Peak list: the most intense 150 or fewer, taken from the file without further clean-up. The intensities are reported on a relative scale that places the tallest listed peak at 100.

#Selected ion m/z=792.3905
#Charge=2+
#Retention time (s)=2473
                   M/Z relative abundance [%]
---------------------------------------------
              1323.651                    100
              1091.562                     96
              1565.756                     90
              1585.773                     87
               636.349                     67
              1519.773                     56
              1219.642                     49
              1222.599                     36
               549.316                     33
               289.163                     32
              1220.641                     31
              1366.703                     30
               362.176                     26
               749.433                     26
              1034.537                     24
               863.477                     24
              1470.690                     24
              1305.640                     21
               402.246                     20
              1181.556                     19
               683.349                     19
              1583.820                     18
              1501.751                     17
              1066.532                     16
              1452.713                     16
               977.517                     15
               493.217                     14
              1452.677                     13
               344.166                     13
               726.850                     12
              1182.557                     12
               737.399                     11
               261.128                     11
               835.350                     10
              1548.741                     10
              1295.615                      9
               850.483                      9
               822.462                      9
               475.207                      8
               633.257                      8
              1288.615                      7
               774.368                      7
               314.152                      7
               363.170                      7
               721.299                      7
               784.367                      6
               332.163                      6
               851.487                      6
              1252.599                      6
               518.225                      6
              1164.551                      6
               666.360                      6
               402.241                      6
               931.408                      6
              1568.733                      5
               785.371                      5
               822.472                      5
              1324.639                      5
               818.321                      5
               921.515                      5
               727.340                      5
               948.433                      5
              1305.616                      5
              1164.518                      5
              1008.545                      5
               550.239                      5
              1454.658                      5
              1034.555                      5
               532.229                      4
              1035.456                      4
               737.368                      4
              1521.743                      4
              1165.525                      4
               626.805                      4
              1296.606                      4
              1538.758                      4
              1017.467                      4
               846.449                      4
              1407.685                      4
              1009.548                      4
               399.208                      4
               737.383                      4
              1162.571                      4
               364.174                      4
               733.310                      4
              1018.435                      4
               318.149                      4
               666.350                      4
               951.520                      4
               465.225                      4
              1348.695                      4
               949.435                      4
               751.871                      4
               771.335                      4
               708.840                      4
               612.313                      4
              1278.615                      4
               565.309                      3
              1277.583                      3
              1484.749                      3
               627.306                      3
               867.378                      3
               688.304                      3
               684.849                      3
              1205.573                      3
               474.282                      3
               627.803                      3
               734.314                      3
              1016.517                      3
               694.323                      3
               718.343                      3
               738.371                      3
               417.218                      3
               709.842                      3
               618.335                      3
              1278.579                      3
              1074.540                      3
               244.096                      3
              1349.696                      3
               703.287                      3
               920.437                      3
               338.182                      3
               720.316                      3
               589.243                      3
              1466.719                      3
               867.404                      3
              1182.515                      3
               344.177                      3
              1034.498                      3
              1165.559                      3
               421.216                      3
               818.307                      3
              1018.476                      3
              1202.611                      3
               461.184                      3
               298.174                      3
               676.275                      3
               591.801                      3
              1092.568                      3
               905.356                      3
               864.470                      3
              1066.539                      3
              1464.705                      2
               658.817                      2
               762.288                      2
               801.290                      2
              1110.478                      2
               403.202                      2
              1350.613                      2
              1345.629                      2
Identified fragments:
- b2, 261.13
- y3, 289.16
- b3-CH4SO, 298.17
- b3-H2O, 344.17
- b3, 362.18
- y4, 402.25
- a4, 465.23
- b4-H2O, 475.21
- b4, 493.22
- b5-H2O, 532.23
- y5, 549.32
- b5, 550.24
- y6-H2O, 618.34
- y6, 636.35
- b7-H2O, 703.29
- b7, 721.30
- y14-NH3++, 727.34
- y7, 749.43
- b8-NH3, 818.32
- b8, 835.35
- y8-NH3, 846.45
- y8, 863.48
- a9, 920.44
- b9-NH3, 931.41
- b9, 948.43
- b9 isotope, 949.44
- y9, 977.52
- b10-NH3, 1018.44
- y10, 1034.54
- b10, 1035.46
- y11-NH3, 1074.54
- y11, 1091.56
- y11 isotope, 1092.57
- b11-H2O, 1164.52
- b11-H2O isotope, 1165.53
- y12-NH3, 1205.57
- y12, 1222.60
- b12, 1295.62
- y13-H2O, 1305.64
- y13, 1323.65
- y14-H2O, 1452.68
- y14, 1470.69
Top candidate: LM(ox)TMGGNNLSFIGGR, firm, 99%
Elemental formula: C66H110N20O21S2 | Precursor error: +4.3 ppm | Bond coverage: 12 of 14 | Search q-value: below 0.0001 | Protein: Fibrobacter succinogenes major paralogous domain-containing protein (D1632_14990, A0A3M7L8D6) | Measured neutral mass: 1582.766 Da | Stretches of unproven order: G13-R15
Probably co-isolated: MSLADDEGKYWLR [z=2] - b3 332.16, b4 403.20, y3 474.28, b6 633.26, y6 822.46, y8 1066.53, b10 1110.48, y9 1181.56, y10 1252.60, y12 1452.71

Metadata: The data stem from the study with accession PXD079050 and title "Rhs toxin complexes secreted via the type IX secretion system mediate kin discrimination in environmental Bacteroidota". This sample is of Chryseobacterium nematophagum origin. Recorded for this sample: material: culture supernatant (secreted proteins); genotype: wild type; time: overnight culture; extract: TCA precipitation. The sample was digested using trypsin. Measurements were performed with timsTOF HT as the instrument.